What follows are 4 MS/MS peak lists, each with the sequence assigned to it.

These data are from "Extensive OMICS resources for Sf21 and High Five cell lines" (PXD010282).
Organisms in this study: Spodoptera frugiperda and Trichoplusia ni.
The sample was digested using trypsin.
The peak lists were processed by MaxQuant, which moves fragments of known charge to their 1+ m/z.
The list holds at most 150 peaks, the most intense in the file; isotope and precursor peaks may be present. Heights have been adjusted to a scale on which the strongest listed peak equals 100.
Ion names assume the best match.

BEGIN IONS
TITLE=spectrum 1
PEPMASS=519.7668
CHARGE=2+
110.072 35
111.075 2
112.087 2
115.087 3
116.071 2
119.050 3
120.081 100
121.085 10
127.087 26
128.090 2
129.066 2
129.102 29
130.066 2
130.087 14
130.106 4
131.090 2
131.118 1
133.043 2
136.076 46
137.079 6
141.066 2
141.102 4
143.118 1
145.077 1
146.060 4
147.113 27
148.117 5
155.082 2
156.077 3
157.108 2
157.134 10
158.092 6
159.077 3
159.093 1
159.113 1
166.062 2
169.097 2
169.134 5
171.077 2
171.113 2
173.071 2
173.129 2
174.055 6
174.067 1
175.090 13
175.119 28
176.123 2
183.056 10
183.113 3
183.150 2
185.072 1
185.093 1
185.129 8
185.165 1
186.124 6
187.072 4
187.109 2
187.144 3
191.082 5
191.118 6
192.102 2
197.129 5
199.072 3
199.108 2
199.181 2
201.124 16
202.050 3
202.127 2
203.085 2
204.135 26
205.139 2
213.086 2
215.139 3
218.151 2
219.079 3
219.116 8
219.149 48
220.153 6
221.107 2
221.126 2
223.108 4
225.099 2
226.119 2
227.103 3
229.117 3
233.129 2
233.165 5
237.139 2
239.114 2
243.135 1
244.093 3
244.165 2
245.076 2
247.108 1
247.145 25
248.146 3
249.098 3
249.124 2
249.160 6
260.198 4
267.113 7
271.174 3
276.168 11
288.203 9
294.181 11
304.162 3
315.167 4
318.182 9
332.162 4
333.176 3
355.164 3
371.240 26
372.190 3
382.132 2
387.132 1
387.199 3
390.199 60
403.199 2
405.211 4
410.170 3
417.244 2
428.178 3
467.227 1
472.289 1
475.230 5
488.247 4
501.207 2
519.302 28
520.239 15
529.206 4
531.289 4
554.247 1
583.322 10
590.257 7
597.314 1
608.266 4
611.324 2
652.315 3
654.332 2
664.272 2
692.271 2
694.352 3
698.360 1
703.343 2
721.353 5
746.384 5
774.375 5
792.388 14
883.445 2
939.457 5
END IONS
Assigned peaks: 120.081 is immonium F | 121.085 is immonium F M+1 | 129.102 is y1-H2O | 130.087 is y1-NH3 | 130.106 is y1-H2O M+1 | 131.090 is y1-NH3 M+1 | 147.113 is y1 | 148.117 is y1 M+1 | 157.134 is int(AL-CO) | 159.077 is int(GE-CO) | 159.093 is immonium W | 185.129 is int(AL) | 186.124 is y2-H2O | 187.072 is int(GE) | 187.109 is y2-NH3 | 204.135 is y2 | 205.139 is y2 M+1 | 219.149 is a2 | 220.153 is a2 M+1 | 244.093 is int(GEG) | 247.145 is b2 | 248.146 is b2 M+1 | 315.167 is y3-H2O | 318.182 is b3 | 332.162 is int(LW[+31.9898]) | 333.176 is y3 | 372.190 is y4-H2O | 390.199 is y4 | 403.199 is int(ALW[+31.9898]) | 590.257 is y5-H2O | 608.266 is y5 | 703.343 is y6-H2O | 721.353 is y6 | 774.375 is y7-H2O | 792.388 is y7 | 939.457 is y8
Best hit: VFALW[+31.9898]GEGK
Estimated probability: 90%
Molecular formula: C49H71N11O14
Bond coverage: 8 of 8

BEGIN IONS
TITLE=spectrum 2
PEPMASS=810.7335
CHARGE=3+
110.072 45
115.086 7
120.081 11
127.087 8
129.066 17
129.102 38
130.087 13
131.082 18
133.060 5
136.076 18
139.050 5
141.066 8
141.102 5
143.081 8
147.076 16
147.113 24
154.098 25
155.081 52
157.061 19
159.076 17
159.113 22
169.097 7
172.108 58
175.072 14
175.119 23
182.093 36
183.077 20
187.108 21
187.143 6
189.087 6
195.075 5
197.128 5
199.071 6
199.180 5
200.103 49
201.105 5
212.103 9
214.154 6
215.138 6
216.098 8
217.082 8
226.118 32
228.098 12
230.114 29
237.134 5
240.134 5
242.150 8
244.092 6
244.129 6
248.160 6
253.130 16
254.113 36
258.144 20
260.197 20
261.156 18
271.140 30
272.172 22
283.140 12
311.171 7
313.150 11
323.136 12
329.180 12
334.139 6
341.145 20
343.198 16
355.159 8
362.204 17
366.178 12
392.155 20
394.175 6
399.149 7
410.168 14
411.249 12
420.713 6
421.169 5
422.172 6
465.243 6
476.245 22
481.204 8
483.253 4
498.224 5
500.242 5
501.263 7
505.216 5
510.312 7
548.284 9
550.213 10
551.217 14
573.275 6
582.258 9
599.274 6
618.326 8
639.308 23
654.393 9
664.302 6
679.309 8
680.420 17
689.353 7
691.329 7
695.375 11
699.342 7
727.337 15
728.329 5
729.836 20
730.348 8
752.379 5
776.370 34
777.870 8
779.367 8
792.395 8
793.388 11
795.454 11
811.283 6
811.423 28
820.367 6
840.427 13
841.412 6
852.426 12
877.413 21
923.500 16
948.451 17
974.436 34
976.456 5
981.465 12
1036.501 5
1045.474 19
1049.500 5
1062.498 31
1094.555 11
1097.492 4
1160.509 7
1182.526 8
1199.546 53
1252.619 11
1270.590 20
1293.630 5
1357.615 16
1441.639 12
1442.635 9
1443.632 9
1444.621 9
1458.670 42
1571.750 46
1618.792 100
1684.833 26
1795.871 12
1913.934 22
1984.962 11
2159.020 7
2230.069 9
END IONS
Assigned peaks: 110.072 is immonium H | 115.086 is int(AA-CO) | 129.102 is y1-H2O | 130.087 is y1-NH3 | 131.082 is y2 2+ | 136.076 is immonium Y | 141.066 is int(AS-H2O) | 143.081 is int(AA) | 147.076 is int(SS-CO) | 147.113 is y1 | 157.061 is int(SS-H2O) | 159.076 is int(AS) | 172.108 is a2 | 175.072 is int(SS) | 182.093 is b2-H2O | 183.077 is b2-NH3 | 187.143 is int(IT-CO) | 189.087 is int(TS) | 197.128 is int(IT-H2O) | 200.103 is b2 | 201.105 is b2 M+1 | 214.154 is int(QL-CO) | 215.138 is int(IT) | 216.098 is int(NT) | 230.114 is y4-NH3 2+ | 242.150 is int(QL) | 244.129 is y2-NH3 | 253.130 is b3-H2O | 254.113 is b3-NH3 | 261.156 is y2 | 271.140 is b3 | 341.145 is b4-NH3 | 343.198 is int(TQL) | 362.204 is y3 | 476.245 is y4 | 498.224 is b6-H2O | 599.274 is b7-H2O | 639.308 is y5 | 679.309 is y12 2+ | 727.337 is b8-H2O | 728.329 is b8-NH3 | 729.836 is y13 2+ | 776.370 is y6 | 777.870 is y14-NH3 2+ | 840.427 is b9-H2O | 841.412 is b9-NH3 | 877.413 is y7 | 948.451 is y8 | 1036.501 is y19 2+ | 1045.474 is y9-NH3 | 1062.498 is y9 | 1182.526 is y10-NH3 | 1199.546 is y10 | 1270.590 is y11 | 1357.615 is y12 | 1441.639 is y13-NH3 | 1442.635 is y13-NH3 M+1 | 1443.632 is y13-NH3 M+2 | 1458.670 is y13 | 1571.750 is y14 | 1684.833 is y15 | 1795.871 is y16-NH3 | 1913.934 is y17 | 1984.962 is y18 | 2159.020 is y20 | 2230.069 is y21
Best hit: QAASSATQLITSAHNATHYNTNK with an M+1 precursor
Estimated probability: 99%
Molecular formula: C101H161N33O37
Bond coverage: 20 of 22

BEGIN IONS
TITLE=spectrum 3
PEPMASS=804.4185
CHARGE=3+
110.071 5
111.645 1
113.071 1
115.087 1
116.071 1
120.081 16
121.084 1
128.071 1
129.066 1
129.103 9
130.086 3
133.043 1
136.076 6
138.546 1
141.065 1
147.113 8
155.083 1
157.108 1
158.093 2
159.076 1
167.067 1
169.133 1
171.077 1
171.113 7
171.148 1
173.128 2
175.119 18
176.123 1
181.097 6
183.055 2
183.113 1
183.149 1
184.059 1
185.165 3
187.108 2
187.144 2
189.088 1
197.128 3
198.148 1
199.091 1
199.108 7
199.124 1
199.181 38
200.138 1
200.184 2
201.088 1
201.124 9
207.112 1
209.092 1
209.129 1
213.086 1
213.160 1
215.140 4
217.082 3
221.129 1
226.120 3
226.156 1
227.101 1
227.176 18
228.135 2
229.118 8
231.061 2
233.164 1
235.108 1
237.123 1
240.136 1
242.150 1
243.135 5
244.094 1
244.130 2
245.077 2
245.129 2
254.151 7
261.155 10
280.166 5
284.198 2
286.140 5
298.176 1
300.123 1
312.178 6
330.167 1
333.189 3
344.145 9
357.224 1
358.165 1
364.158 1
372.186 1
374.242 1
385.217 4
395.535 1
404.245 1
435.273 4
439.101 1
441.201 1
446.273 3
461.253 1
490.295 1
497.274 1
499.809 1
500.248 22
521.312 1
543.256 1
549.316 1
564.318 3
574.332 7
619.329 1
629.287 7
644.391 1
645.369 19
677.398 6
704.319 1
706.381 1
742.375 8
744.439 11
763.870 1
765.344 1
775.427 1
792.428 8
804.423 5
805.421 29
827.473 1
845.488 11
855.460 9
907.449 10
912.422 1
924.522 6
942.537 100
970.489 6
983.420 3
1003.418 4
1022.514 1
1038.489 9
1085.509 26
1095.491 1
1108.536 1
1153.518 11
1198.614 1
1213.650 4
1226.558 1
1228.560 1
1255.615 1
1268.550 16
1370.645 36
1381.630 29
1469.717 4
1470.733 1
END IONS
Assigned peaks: 141.065 is int(AS-H2O) | 157.108 is y1-H2O | 158.093 is y1-NH3 | 159.076 is int(AS) | 169.133 is int(VP-CO) | 171.113 is int(LG) | 173.128 is int(TV-CO) | 175.119 is y1 | 176.123 is y1 M+1 | 181.097 is int(PT-H2O) | 183.113 is int(TV-H2O) | 197.128 is int(VP) | 199.108 is int(PT) | 199.181 is int(LL-CO) | 200.184 is int(LL-CO) M+1 | 201.124 is int(TV) | 215.140 is int(EL-CO) | 217.082 is int(N[+0.9840]E-CO) | 227.176 is int(LL) | 229.118 is int(LN[+0.9840]) | 231.061 is int(DD) | 242.150 is int(QL) | 243.135 is int(EL) | 245.077 is int(N[+0.9840]E) | 245.129 is y2-NH3 | 280.166 is int(VPT-H2O) | 286.140 is int(DLG) | 298.176 is int(VPT) | 333.189 is y3 | 344.145 is int(LDD) | 357.224 is a3 | 385.217 is b3 | 446.273 is y4 | 497.274 is int(PTVAQ) | 500.248 is b4 | 521.312 is y10 2+ | 543.256 is b9 2+ | 574.332 is y5 | 629.287 is b5 | 645.369 is y6 | 742.375 is b6 | 744.439 is y7 | 804.423 is precursor 3+ | 827.473 is y8-H2O | 845.488 is y8 | 855.460 is b7 | 924.522 is y9-H2O | 942.537 is y9 | 970.489 is b8 | 1085.509 is b9 | 1213.650 is y12 | 1255.615 is b11 | 1370.645 is b12 | 1469.717 is b13 | 1470.733 is b13 M+1
Best hit: DRLN[+0.9840]ELLDDLGDVPTVAQLASR
Estimated probability: 98%
Molecular formula: C102H171N29O38
Bond coverage: 18 of 21
Species: Spodoptera frugiperda

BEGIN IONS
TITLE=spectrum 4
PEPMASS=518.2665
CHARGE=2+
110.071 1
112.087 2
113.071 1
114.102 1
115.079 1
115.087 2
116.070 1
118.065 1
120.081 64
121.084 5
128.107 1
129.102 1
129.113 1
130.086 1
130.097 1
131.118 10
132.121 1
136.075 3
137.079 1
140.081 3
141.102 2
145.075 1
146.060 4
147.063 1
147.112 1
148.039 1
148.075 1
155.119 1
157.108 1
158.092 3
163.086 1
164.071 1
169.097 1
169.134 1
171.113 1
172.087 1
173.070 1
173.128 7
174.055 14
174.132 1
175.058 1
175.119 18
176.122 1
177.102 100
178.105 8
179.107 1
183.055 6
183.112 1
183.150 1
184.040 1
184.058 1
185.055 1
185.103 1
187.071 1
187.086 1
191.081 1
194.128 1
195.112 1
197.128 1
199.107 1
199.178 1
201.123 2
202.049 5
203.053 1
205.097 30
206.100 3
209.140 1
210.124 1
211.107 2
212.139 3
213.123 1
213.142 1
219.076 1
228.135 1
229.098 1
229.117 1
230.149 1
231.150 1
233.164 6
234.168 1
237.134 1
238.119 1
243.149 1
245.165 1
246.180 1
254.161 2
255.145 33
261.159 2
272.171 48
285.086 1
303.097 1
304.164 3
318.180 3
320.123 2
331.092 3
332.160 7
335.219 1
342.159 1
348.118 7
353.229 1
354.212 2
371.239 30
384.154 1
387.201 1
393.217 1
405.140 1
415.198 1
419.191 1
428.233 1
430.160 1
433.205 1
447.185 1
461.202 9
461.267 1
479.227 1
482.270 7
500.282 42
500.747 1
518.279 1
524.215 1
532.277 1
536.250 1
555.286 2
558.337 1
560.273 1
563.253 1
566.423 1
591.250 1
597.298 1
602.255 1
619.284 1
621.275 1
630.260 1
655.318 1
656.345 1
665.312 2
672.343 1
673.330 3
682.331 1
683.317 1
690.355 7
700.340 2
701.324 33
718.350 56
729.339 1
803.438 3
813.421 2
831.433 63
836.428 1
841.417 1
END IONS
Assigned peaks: 112.087 is immonium R-NH3 | 120.081 is immonium F | 121.084 is immonium F M+1 | 129.113 is immonium R | 157.108 is y1-H2O | 158.092 is y1-NH3 | 169.134 is int(VP-CO) | 175.119 is y1 | 176.122 is y1 M+1 | 177.102 is a2 | 178.105 is a2 M+1 | 179.107 is a2 M+2 | 187.086 is b2-H2O | 197.128 is int(VP) | 201.123 is int(EV-CO) | 205.097 is b2 | 206.100 is b2 M+1 | 211.107 is int(EV-H2O) | 229.117 is int(EV) | 233.164 is int(FL-CO) | 234.168 is int(FL-CO) M+1 | 254.161 is y2-H2O | 255.145 is y2-NH3 | 261.159 is int(FL) | 272.171 is y2 | 304.164 is int(LW[+31.9898]-CO) | 318.180 is b3 | 320.123 is int(W[+31.9898]E-CO) | 332.160 is int(LW[+31.9898]) | 348.118 is int(W[+31.9898]E) | 353.229 is y3-H2O | 354.212 is y3-NH3 | 371.239 is y3 | 447.185 is int(W[+31.9898]EV) | 461.202 is int(LW[+31.9898]E) | 479.227 is int(FLW[+31.9898]) | 482.270 is y4-H2O | 500.282 is y4 | 536.250 is b4 | 560.273 is int(LW[+31.9898]EV) | 700.340 is y5-H2O | 701.324 is y5-NH3 | 718.350 is y5 | 813.421 is y6-H2O | 831.433 is y6
Best hit: GFLW[+31.9898]EVPR
Estimated probability: 90%
Molecular formula: C49H70N12O13
Bond coverage: 6 of 7